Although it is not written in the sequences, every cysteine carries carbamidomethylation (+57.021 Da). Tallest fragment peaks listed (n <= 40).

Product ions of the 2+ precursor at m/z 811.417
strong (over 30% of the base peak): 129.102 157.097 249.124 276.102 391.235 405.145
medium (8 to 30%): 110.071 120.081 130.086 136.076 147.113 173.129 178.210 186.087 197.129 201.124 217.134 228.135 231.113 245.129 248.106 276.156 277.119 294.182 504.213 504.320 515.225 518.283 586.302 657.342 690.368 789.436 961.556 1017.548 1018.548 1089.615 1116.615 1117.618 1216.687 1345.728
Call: EFANAGACAILIPFK
Match probability: 90%
Competing matches: none in contention
Monoisotopic mass: 1620.8334 Da | Backbone bonds with an ion: 7 of 14 | Residues whose order the peaks leave open: E1-F2, A3-A5, G6-A7, C8-L11
What each peak is:
y(1) 147.11
y(2) 294.18
y(3) 391.24
y(4) 504.32
y(8) 961.56
y(10) 1089.62
y(13) 1345.73
b(2) 277.12
y(1)-H2O 129.10
y(1)-NH3 130.09
b(5)-H2O 515.23
a(2) 249.12
imm(F) 120.08

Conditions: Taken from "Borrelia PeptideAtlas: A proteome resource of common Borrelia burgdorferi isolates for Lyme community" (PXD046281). The sample material stems from Borreliella burgdorferi. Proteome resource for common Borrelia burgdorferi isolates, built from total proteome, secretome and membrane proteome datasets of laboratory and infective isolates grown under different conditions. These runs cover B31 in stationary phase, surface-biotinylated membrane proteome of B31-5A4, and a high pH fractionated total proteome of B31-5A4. The sample: run type: fraction series; strain: B31-5A4; extract: total proteome, high pH reversed-phase fractionation; fraction: fraction 11.